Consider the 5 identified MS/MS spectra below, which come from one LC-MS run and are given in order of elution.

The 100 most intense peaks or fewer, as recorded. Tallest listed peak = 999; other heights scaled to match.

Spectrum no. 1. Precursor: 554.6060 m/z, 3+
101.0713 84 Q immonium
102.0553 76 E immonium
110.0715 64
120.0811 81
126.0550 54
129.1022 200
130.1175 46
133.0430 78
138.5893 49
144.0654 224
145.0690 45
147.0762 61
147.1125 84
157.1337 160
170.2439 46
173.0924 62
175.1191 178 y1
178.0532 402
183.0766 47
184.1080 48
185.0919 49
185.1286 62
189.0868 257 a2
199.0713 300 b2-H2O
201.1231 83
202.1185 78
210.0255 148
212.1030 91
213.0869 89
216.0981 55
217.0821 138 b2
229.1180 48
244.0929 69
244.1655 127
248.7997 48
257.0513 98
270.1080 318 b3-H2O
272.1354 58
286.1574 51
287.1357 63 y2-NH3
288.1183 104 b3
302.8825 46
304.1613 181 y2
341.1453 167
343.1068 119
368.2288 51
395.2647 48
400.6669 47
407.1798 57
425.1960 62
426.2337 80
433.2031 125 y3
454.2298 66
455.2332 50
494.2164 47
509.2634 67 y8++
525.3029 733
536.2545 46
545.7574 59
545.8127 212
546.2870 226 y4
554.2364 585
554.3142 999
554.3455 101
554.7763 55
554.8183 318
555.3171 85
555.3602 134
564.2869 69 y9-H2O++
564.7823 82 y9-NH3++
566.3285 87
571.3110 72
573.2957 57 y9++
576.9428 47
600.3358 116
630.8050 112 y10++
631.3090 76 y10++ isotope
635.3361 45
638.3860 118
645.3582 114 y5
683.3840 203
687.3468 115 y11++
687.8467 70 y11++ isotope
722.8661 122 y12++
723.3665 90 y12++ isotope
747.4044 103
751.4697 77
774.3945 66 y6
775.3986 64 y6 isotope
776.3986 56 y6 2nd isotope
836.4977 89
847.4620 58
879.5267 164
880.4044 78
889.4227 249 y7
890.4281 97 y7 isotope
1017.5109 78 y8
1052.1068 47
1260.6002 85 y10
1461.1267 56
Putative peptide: DTAIDQKDEVLEER at M+1
Certainty: 0.99
Share of listed intensity explained: 31%

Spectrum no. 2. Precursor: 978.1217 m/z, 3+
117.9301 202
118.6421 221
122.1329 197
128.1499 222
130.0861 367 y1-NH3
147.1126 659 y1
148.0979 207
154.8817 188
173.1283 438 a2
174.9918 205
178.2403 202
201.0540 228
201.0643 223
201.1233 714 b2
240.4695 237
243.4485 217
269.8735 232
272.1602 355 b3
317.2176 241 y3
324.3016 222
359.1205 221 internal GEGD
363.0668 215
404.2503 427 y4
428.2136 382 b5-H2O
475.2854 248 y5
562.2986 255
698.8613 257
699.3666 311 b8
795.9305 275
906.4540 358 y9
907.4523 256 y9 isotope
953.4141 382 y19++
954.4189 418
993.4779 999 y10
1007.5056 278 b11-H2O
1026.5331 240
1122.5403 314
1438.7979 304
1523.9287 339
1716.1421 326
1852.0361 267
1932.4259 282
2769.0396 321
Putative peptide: TVASSPVGPQTPAEGEGDEQSSTDQASAVK at M+2
Certainty: 0.90
Share of listed intensity explained: 49%

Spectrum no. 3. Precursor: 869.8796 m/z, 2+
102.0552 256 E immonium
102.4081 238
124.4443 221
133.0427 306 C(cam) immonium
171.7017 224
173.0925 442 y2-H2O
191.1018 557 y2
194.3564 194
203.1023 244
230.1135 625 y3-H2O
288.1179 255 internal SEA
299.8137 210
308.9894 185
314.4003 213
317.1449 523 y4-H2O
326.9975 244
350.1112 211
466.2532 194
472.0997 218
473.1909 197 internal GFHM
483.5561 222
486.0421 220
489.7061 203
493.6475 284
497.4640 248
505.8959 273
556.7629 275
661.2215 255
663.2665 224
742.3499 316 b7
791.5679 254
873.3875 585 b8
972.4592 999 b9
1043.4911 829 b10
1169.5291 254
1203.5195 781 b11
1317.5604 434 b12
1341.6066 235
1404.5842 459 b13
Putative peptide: LSEAGFHMVAC[Carbamidomethyl]NSSGTA
Certainty: 0.99
Share of listed intensity explained: 58%

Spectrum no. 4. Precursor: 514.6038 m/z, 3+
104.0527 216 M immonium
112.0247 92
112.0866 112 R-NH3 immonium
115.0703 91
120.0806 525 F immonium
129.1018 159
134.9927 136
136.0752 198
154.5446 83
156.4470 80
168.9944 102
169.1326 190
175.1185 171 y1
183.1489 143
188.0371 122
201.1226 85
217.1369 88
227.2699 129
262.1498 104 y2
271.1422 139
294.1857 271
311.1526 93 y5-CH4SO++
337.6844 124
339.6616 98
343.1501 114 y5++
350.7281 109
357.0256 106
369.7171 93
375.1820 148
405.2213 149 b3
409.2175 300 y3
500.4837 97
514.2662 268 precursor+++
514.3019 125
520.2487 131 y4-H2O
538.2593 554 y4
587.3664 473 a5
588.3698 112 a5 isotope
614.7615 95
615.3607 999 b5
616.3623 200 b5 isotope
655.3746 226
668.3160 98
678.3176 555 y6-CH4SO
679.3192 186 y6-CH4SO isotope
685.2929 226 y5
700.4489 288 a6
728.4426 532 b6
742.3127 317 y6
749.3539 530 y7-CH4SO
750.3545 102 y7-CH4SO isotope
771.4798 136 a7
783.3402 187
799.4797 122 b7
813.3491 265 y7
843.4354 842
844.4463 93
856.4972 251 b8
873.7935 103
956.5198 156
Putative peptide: FTRPIIAGM[Oxidation]EFSR at M+1
Certainty: 0.99
Share of listed intensity explained: 63%

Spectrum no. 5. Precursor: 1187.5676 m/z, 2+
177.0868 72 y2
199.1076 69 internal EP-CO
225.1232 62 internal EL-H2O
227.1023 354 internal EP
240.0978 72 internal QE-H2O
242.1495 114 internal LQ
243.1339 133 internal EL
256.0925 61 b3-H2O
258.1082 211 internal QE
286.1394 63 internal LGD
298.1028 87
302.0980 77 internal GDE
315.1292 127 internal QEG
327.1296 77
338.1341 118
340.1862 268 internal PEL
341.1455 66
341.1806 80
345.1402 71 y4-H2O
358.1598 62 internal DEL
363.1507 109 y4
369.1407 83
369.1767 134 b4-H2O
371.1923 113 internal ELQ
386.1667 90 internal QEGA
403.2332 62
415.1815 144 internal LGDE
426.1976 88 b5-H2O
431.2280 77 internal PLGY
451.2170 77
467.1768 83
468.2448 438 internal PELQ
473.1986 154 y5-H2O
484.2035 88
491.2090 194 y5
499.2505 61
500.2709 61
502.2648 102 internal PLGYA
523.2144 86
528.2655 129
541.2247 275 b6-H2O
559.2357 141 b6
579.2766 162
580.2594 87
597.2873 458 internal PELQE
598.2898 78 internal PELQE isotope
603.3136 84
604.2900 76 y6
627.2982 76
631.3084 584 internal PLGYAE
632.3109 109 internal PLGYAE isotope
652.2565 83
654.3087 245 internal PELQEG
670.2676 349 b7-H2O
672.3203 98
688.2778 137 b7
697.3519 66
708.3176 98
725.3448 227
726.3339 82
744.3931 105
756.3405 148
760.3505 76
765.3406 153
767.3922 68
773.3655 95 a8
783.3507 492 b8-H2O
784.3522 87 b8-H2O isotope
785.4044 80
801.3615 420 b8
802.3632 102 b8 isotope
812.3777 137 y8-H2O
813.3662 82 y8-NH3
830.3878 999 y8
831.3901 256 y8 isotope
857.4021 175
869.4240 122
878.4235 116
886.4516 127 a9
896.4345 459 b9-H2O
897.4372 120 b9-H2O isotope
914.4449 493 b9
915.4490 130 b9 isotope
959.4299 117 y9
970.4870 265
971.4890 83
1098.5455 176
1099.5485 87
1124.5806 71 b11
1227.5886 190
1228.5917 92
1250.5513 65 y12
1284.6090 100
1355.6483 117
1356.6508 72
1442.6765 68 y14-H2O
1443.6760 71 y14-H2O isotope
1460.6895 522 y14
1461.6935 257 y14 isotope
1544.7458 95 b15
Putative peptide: EGSLGDELLPLGYAEPELQEGAS
Certainty: 0.99
Share of listed intensity explained: 72%

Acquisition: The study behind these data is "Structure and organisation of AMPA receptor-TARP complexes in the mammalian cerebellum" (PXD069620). The sample comes from Sus scrofa domesticus. Native AMPA receptor complexes were purified from pig cerebellar synaptosomes with a GluA4-selective nanobody and analysed by label-free semi-quantitative proteomics to define core subunit and auxiliary subunit (TARP) composition. Triplicate purifications compared digitonin solubilisation, solubilisation with LMNG, and digitonin solubilisation after immunodepletion of GluA2. The sample: material: cerebellar synaptosome AMPA receptor complexes; treatment: GluA4 nanobody (Nb74) pull-down. The enzyme used for digestion was trypsin. The fragmentation method was HCD, and the measurements were made on Q Exactive Plus.